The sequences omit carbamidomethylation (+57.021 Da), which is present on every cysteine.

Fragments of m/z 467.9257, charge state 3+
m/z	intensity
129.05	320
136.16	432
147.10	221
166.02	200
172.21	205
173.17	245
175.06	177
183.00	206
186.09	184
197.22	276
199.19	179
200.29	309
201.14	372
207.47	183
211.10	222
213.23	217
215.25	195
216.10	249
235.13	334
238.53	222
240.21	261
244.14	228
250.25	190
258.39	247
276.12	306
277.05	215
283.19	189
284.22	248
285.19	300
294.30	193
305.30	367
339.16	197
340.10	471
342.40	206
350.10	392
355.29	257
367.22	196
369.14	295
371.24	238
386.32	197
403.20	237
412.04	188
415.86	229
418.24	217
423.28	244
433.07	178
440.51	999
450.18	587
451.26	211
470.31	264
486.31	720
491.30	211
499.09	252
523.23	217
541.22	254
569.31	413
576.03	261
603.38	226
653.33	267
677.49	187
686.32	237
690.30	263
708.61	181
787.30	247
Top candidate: KIEVVM[+15.9949]AEPLEK (0.99)
Modified residues: oxidation on M6
Molecular formula: C62H108N14O20S
Explained intensity: 19%
Bonds covered: 8 of 11
Measured neutral mass: 1400.755 Da
Peak annotations: {"147.10": "y_1", "276.12": "y_2", "486.31": "y_4", "686.32": "y_6", "371.24": "b_3", "470.31": "b_4", "569.31": "b_5", "285.19": "b_5^2", "787.30": "b_7", "129.05": "y_1-H2O"}

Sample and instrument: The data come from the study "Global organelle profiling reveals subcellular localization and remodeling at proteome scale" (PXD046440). Organisms in this study: Homo sapiens and Human coronavirus OC43. Conditions of this sample: strain: HEK293; material: cells. The protein sample was treated with trypsin for digestion. MS instrument: Orbitrap Fusion Lumos | fragmentation: HCD. Expect fragment mass errors of up to 0.5 m/z.